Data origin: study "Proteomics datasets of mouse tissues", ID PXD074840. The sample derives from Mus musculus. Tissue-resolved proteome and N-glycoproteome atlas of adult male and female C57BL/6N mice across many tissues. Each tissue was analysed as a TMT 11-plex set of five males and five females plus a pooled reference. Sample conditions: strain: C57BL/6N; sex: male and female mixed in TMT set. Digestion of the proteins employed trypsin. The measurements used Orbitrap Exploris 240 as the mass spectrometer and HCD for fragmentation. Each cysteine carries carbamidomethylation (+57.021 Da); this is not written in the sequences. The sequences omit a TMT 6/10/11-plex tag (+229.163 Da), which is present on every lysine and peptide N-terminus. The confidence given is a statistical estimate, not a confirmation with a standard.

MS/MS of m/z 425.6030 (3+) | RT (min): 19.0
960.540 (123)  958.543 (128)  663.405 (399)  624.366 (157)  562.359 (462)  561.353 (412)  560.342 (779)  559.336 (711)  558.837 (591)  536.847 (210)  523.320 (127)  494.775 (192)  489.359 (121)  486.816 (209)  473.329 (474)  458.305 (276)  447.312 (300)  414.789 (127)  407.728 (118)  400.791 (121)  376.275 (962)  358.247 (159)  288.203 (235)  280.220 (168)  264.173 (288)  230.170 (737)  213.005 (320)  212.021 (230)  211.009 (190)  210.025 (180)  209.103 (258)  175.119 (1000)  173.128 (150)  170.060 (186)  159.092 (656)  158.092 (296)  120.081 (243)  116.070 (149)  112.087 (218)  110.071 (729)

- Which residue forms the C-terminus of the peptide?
  R = arginine.

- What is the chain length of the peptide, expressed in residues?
  7 amino acid residues.

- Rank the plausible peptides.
  KQLSGQR
ID confidence: 99%

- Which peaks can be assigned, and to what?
  112.087 (imm(R-NH3)), 158.092 (y1-NH3), 175.119 (y1), 230.170 (intact tag), 358.247 (b2(2+)), 414.789 (b3(2+)), 458.305 (b4(2+)), 486.816 (b5(2+))

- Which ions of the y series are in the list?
  y1.

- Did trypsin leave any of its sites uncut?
  Missed cleavage count: 1; located after K1.

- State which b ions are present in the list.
  b2, b3, b4 and b5.